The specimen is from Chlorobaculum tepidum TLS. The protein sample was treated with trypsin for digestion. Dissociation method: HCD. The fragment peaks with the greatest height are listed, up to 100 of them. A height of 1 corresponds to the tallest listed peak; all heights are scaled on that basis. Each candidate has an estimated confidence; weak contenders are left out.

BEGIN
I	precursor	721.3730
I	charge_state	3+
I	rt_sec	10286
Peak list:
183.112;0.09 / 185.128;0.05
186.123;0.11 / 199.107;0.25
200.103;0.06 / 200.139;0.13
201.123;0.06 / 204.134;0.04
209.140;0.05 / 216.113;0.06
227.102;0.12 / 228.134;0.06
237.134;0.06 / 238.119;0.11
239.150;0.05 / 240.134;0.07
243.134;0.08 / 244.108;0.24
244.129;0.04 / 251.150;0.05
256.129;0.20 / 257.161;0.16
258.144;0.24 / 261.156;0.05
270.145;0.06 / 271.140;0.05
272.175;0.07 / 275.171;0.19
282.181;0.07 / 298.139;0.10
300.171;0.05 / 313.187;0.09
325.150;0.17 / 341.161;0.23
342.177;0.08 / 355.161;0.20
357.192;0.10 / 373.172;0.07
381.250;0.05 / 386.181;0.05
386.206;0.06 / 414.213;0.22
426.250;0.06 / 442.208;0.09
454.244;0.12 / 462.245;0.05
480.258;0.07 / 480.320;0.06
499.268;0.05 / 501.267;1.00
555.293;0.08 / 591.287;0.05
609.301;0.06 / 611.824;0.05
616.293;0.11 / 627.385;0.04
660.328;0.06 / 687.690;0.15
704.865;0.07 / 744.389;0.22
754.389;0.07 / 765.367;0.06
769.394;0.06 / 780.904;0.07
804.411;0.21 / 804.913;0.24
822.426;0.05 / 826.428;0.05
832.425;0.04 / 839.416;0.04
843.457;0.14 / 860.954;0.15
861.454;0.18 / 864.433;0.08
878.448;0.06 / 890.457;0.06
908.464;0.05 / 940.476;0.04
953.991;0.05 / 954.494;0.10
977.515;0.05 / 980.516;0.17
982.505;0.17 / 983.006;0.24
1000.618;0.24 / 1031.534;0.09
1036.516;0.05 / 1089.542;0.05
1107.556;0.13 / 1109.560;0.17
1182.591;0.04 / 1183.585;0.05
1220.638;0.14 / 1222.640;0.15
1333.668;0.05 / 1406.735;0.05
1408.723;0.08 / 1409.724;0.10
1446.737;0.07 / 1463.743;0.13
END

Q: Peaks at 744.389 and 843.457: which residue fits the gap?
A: A residue mass of 99.068, that of valine (V), matches the observed gap of 99.068.

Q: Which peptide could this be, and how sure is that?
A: TPGWLAQWIEHVKDPEQK, 0.99

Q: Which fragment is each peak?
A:
y2: 275.171
y4: 501.267
y5: 616.293
y6: 744.389
y7: 843.457
y8: 980.516
y9: 1109.560
y10: 1222.640
y10 2+: 611.824
y11: 1408.723
y11 2+: 704.865
y13 2+: 804.411
y14 2+: 860.954
y15 2+: 953.991
y16 2+: 982.505
y17 3+: 687.690
b2: 199.107
b3: 256.129
b4: 442.208
b5: 555.293
b7: 754.389
b10: 1182.591
b11 2+: 660.328
y2-H2O: 257.161
y2-NH3: 258.144
y3-H2O: 386.206
y7-NH3: 826.428
b3-H2O: 238.119
b9-NH3: 1036.516
b14-H2O 2+: 822.426
a3: 228.134
a4: 414.213
int LA: 185.128
int AQ: 200.103
int HV-CO: 209.140
int GW-CO: 216.113
int PE: 227.102
int HV: 237.134
int IE: 243.134
int GW: 244.108
int KD: 244.129
int WL-CO: 272.175
int WL: 300.171
int LAQ: 313.187
int PGW: 341.161
int PEQ: 355.161
int GWL: 357.192
int AQW: 386.181
int PGWL: 454.244
int HVKD: 480.258
int WLAQ: 499.268
y13 2+ iso1: 804.913
y14 2+ iso1: 861.454
y15 2+ iso1: 954.494
y16 2+ iso1: 983.006
b10 iso1: 1183.585
y11 iso1: 1409.724